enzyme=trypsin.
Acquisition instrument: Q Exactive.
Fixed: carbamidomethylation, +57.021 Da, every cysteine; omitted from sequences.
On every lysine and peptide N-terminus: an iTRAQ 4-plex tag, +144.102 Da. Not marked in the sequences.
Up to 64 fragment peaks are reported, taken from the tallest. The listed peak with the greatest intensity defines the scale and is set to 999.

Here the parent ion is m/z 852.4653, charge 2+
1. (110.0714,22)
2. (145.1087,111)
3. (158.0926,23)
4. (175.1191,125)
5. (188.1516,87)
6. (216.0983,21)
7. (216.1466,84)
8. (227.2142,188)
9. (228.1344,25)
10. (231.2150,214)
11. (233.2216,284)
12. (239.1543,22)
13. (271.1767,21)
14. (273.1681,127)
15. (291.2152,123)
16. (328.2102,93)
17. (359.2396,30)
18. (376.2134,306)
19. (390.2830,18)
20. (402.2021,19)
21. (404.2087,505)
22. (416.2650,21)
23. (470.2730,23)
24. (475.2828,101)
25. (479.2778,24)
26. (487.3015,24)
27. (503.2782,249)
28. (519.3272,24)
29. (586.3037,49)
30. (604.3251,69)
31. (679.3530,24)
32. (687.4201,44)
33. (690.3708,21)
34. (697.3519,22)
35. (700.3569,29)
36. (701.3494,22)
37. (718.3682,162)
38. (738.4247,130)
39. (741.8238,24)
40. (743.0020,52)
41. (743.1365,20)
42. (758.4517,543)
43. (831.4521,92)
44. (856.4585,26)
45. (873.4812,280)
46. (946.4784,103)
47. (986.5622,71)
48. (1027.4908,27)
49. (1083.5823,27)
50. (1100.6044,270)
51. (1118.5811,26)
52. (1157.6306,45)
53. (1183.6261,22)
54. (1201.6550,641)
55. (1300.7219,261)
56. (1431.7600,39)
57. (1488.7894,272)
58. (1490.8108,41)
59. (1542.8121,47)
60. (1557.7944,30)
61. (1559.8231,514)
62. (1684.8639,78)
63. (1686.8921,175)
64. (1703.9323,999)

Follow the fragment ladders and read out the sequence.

Precursor: m/z 852.4653; charge: 2+; neutral mass: 1702.916 Da.

Series: y; read from: C-terminus; start: water plus a proton (19.018):
y1 175.1191: +156.1013 = R
y3 359.2396: +184.1205 = maybe A + L/I; order not shown
y4 487.3015: +128.0619 = Q
y6 687.4201: +200.1186 = maybe L/I + S, or T + V; order not shown
y7 758.4517: +71.0316 = A
y8 873.4812: +115.0295 = D
y9 986.5622: +113.0810 = L/I
y10 1100.6044: +114.0422 = N
y11 1201.6550: +101.0506 = T
y12 1300.7219: +99.0669 = V
y13 1431.7600: +131.0381 = M
y14 1488.7894: +57.0294 = G
Step from the final y ion to the whole peptide (MH+): 215.13 = A with the terminal +144.10

b ladder from the N-terminus, baseline proton = 1.007:
b1 216.1466: +215.1393 = A with the terminal +144.10
b2 273.1681: +57.0215 = G
b3 404.2087: +131.0406 = M
b4 503.2782: +99.0695 = V
b5 604.3251: +101.0469 = T
b6 718.3682: +114.0431 = N
b7 831.4521: +113.0839 = L/I
b8 946.4784: +115.0263 = D

What the steps support is AGMVTNLDA<200.1186>Q<184.1205>R; they leave the rest open. Mass does not tell L from I, so L stands for either.

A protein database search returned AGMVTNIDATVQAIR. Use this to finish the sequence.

TV accounts for the 200.1186 gap (calc. 200.116).
AI accounts for the 184.1205 gap (calc. 184.121).
The whole peptide comes to 1702.916 Da, against 1702.916 measured.

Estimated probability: 99%
Identified fragments: prec 1703.9323; y11 1201.6550; y7 758.4517; b3 404.2087; a3 376.2134; y8 873.4812; y14 1488.7894; y10 1100.6044; y12 1300.7219; b4 503.2782; b6 718.3682; b2 273.1681; y1 175.1191; tag ion 145.1087; b8 946.4784; a4 475.2828; b7 831.4521; a1 188.1516; b1 216.1466; y9 986.5622; b5 604.3251; y6 687.4201; y13 1431.7600; y3 359.2396; b6-H2O 700.3569; y10-NH3 1083.5823; y8-NH3 856.4585; int NI 228.1344; y4 487.3015; y1-NH3 158.0926; y4-NH3 470.2730; a6 690.3708; y2-NH3 271.1767; int TN 216.0983